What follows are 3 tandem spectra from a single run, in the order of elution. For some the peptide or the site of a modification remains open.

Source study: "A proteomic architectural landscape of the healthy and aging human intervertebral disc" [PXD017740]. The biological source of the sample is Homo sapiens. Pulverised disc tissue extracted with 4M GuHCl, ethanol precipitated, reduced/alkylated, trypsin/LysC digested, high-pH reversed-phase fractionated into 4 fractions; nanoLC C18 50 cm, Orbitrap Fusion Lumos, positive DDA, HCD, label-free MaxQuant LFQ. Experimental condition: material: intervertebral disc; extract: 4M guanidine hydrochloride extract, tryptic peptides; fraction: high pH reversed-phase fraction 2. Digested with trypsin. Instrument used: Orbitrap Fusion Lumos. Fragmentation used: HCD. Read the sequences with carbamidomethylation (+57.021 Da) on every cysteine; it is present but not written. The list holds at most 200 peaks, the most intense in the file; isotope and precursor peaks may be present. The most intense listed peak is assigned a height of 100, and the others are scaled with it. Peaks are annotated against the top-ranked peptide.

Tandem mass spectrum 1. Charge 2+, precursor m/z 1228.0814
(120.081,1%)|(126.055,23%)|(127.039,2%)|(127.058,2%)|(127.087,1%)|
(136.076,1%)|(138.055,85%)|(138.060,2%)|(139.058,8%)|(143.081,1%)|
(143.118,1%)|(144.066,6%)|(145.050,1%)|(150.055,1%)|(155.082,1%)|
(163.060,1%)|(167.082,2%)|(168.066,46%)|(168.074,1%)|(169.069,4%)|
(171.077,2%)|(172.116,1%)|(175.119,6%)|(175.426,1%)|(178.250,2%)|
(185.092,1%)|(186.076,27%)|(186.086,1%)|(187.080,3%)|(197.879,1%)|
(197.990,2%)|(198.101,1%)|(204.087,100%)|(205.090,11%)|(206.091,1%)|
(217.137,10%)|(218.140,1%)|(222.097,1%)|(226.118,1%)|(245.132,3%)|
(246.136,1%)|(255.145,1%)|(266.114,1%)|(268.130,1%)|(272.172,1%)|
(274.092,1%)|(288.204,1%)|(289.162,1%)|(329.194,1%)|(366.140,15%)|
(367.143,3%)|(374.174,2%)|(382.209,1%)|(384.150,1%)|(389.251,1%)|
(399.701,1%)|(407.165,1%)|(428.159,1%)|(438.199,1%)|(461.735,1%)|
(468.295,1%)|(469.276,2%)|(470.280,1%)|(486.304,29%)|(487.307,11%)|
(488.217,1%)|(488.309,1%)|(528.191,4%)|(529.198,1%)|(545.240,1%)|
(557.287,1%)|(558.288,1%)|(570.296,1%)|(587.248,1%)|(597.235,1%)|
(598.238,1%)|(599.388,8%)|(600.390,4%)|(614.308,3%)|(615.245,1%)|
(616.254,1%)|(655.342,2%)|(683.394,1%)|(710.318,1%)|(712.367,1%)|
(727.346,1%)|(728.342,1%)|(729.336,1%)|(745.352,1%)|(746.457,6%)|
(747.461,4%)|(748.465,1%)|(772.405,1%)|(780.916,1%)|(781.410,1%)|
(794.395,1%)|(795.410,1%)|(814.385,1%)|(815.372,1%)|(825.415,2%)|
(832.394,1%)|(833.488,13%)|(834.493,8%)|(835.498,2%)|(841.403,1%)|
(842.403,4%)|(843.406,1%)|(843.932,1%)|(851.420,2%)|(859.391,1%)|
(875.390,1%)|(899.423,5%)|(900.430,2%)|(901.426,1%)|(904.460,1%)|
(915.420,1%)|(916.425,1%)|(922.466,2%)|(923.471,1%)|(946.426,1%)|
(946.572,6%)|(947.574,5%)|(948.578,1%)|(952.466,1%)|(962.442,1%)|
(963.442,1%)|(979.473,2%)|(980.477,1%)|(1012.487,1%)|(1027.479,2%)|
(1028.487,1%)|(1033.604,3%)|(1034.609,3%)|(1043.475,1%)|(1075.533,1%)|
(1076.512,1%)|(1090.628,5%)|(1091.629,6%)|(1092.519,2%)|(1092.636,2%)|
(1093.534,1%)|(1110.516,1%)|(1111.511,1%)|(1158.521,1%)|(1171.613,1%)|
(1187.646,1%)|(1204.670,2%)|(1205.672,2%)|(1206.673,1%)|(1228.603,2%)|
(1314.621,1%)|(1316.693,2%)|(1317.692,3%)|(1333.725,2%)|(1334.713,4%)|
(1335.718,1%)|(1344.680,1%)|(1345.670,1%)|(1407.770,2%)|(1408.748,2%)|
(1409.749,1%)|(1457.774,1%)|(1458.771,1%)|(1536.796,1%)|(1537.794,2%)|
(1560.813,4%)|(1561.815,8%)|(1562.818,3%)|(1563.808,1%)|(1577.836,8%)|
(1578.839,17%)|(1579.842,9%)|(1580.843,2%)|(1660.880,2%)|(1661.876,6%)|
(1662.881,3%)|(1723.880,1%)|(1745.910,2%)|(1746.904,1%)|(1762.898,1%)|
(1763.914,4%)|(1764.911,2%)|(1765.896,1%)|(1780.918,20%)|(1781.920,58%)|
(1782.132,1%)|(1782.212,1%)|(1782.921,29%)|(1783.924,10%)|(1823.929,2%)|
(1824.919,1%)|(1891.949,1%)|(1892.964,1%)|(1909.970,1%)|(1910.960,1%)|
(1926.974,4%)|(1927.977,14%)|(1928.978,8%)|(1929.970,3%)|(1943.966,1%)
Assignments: {"175.119": "y1", "288.204": "y2", "389.251": "y3", "486.304": "y4", "599.388": "y5", "746.457": "y6", "833.488": "y7", "946.572": "y8", "1033.604": "y9", "1090.628": "y10", "1204.670": "y11", "245.132": "b2", "374.174": "b3", "545.240": "b5", "745.352": "b7", "468.295": "y4-H2O", "469.276": "y4-NH3", "1316.693": "y12-NH3", "615.245": "b6-NH3", "217.137": "a2", "138.055": "HexNAc fragment", "144.066": "HexNAc fragment", "168.066": "HexNAc-2H2O", "186.076": "HexNAc-H2O", "204.087": "HexNAc", "366.140": "HexHexNAc", "528.191": "Hex2HexNAc", "1577.836": "Y0", "1780.918": "Y1", "1926.974": "Y1+Fuc", "120.081": "immonium F", "139.058": "HexNAc fragment 13C", "169.069": "HexNAc-2H2O 13C", "187.080": "HexNAc-H2O 13C", "205.090": "HexNAc 13C", "218.140": "a2 13C", "246.136": "b2 13C", "367.143": "HexHexNAc 13C", "470.280": "y4-NH3 13C", "487.307": "y4 13C", "488.309": "y4 13C2", "529.198": "Hex2HexNAc 13C", "600.390": "y5 13C", "616.254": "b6-NH3 13C", "747.461": "y6 13C", "748.465": "y6 13C2", "834.493": "y7 13C", "835.498": "y7 13C2", "947.574": "y8 13C", "948.578": "y8 13C2", "1034.609": "y9 13C", "1091.629": "y10 13C", "1092.636": "y10 13C2", "1205.672": "y11 13C", "1206.673": "y11 13C2", "1317.692": "y12-NH3 13C", "1578.839": "Y0 13C", "1579.842": "Y0 13C2", "1580.843": "Y0 13C3", "1781.920": "Y1 13C", "1782.921": "Y1 13C2", "1783.924": "Y1 13C3", "1927.977": "Y1+Fuc 13C", "1928.978": "Y1+Fuc 13C2", "1929.970": "Y1+Fuc 13C3"}
Candidate: MIEN[+876.3223]GSLSFLPTLR isolated at M+1 (very likely, 90%)
Modifications: an N-glycan of composition HexNAc2Hex2Fuc1 on N4 | Elemental formula: C104H172N20O45S | Bonds covered: 12 of 13 | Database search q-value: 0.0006 | From protein: Biglycan (BGN, P21810) | Position in protein: 267-280 | Protein's organism: Homo sapiens | Precursor neutral mass: 2454.148 Da (M+1 peak)

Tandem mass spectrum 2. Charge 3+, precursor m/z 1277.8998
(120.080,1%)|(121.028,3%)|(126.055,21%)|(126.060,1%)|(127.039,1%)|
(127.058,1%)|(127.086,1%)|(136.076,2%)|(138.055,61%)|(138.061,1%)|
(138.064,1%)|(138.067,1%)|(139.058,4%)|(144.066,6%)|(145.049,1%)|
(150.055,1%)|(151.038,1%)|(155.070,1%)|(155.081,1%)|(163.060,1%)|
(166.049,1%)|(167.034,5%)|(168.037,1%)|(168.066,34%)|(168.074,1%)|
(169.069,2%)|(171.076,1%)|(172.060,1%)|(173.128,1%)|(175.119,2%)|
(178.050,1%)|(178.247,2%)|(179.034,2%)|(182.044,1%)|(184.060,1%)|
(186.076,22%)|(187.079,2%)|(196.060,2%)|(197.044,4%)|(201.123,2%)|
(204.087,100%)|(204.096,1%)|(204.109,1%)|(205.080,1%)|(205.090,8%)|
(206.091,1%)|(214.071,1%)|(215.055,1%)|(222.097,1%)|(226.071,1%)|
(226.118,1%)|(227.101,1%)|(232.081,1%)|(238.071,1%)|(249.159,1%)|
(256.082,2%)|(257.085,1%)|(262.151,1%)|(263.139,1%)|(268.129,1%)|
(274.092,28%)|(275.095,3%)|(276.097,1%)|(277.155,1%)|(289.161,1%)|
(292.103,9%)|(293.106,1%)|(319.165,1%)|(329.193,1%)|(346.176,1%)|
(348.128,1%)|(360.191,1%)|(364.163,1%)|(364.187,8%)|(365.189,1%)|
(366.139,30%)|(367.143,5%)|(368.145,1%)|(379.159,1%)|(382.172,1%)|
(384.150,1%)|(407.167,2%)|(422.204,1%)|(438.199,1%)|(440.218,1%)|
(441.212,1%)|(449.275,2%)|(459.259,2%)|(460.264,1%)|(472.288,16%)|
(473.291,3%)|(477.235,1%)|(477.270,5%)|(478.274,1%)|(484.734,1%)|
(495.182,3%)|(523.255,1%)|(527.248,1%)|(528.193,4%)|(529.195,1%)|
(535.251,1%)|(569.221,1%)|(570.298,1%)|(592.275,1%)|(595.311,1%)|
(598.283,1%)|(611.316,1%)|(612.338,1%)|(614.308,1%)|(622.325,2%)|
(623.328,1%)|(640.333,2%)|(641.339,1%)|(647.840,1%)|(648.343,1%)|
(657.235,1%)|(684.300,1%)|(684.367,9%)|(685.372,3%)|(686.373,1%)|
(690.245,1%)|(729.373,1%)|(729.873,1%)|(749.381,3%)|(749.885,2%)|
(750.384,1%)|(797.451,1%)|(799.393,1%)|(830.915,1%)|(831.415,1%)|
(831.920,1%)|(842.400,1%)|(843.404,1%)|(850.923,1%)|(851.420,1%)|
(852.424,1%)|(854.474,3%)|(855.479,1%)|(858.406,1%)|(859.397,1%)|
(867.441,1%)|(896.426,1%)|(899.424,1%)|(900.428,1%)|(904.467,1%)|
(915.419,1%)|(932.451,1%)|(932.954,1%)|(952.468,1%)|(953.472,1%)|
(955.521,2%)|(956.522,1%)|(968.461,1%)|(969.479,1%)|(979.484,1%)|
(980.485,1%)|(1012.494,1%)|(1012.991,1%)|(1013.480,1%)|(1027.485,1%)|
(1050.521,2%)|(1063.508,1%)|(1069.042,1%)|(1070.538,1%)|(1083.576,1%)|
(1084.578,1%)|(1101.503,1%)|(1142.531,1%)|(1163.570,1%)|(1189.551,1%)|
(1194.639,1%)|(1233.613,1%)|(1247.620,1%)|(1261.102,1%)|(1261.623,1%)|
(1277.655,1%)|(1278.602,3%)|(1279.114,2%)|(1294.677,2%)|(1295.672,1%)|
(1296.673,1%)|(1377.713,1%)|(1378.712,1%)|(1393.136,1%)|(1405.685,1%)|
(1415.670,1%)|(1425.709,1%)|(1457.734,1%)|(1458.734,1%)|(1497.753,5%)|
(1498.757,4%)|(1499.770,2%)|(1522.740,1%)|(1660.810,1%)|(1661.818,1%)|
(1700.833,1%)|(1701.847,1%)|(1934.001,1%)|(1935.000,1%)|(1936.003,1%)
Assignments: no assignments
Candidate: none found
Precursor neutral mass: 3830.678 Da

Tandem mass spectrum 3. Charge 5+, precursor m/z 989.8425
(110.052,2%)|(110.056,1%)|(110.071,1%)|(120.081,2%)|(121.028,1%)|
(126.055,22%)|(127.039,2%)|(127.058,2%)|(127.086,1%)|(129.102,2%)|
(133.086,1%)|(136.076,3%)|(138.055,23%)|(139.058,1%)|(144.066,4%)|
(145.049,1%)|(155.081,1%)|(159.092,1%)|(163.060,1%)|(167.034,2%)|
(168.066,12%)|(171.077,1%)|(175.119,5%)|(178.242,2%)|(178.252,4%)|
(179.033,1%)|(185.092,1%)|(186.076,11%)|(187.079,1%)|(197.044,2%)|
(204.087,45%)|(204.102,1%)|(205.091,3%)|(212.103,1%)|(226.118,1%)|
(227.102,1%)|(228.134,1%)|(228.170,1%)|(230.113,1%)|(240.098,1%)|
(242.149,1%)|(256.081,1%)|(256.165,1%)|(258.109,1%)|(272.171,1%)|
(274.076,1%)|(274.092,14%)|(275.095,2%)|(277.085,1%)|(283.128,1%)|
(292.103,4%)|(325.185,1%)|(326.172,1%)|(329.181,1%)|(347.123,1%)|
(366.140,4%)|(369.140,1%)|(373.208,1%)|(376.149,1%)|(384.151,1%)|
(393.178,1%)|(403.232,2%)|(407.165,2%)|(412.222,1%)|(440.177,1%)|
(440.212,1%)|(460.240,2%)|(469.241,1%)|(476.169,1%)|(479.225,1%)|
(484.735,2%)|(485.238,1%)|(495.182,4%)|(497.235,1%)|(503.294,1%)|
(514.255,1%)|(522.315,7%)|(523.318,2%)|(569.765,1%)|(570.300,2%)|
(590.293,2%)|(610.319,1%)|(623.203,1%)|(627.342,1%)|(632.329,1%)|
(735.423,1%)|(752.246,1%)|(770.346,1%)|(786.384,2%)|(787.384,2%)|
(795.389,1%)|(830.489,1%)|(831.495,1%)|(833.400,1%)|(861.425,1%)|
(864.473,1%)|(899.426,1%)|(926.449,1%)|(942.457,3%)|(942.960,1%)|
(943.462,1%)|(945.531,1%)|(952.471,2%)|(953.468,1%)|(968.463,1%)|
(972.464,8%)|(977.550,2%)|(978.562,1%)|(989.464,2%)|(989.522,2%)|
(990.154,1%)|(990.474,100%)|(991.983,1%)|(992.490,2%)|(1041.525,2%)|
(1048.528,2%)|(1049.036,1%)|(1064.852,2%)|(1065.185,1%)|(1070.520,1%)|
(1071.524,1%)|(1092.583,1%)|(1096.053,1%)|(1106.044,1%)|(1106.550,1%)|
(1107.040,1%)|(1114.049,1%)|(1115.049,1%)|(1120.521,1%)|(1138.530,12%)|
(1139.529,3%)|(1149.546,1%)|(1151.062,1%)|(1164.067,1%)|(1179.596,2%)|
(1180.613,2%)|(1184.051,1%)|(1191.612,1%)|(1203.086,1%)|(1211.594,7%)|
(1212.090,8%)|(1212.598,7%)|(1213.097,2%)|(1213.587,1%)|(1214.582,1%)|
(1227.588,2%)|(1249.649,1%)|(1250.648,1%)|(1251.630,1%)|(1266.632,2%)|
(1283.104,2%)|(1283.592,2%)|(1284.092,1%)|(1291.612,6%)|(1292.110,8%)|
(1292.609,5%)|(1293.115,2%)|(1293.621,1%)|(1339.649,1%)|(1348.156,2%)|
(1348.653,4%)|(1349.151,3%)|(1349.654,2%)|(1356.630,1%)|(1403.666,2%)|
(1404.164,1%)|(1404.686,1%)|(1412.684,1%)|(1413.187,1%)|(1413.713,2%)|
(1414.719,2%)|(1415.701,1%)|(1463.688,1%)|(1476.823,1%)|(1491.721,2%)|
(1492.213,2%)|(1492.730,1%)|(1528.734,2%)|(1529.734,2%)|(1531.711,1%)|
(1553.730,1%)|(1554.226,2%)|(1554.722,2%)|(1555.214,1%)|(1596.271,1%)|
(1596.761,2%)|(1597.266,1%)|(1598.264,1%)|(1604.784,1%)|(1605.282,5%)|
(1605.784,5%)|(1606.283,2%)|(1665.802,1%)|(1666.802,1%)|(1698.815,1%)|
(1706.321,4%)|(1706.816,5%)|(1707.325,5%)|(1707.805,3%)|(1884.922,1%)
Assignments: {"175.119": "y1", "522.315": "y4", "735.423": "y6", "977.550": "y8", "1179.596": "y10", "1266.632": "y11", "1413.713": "y12", "1528.734": "y13", "1665.802": "y14", "942.457": "y16++", "1048.528": "y18++", "1211.594": "y21++", "1291.612": "y22++", "861.425": "y22+++", "1348.156": "y23++", "228.134": "b2", "514.255": "b5", "627.342": "b6", "1203.086": "y21-NH3++", "1283.104": "y22-NH3++", "1339.649": "y23-NH3++", "1403.666": "y24-NH3++", "497.235": "b5-NH3", "138.055": "HexNAc fragment", "144.066": "HexNAc fragment", "168.066": "HexNAc-2H2O", "186.076": "HexNAc-H2O", "204.087": "HexNAc", "366.140": "HexHexNAc", "1604.784": "Y0++", "1706.321": "Y1++", "212.103": "PN internal", "230.113": "TQ internal", "242.149": "QI internal", "440.212": "PNDL internal", "610.319": "PNDLVA internal", "120.081": "immonium F", "139.058": "HexNAc fragment 13C", "187.079": "HexNAc-H2O 13C", "205.091": "HexNAc 13C", "523.318": "y4 13C", "942.960": "y16++ 13C", "943.462": "y16++ 13C2", "978.562": "y8 13C", "1049.036": "y18++ 13C", "1212.090": "y21++ 13C", "1212.598": "y21++ 13C2", "1213.097": "y21++ 13C3", "1292.110": "y22++ 13C", "1292.609": "y22++ 13C2", "1293.115": "y22++ 13C3", "1348.653": "y23++ 13C", "1349.151": "y23++ 13C2", "1349.654": "y23++ 13C3", "1404.164": "y24-NH3++ 13C", "1414.719": "y12 13C", "1529.734": "y13 13C", "1605.282": "Y0++ 13C", "1605.784": "Y0++ 13C2", "1606.283": "Y0++ 13C3", "1666.802": "y14 13C", "1706.816": "Y1++ 13C", "1707.325": "Y1++ 13C2"}
Candidate: INGTQICPNDLVAFHDFSSDLENVPHLR plus an N-glycan near 1737 Da; its composition is open (very likely, 90%)
Precursor neutral mass: 4944.176 Da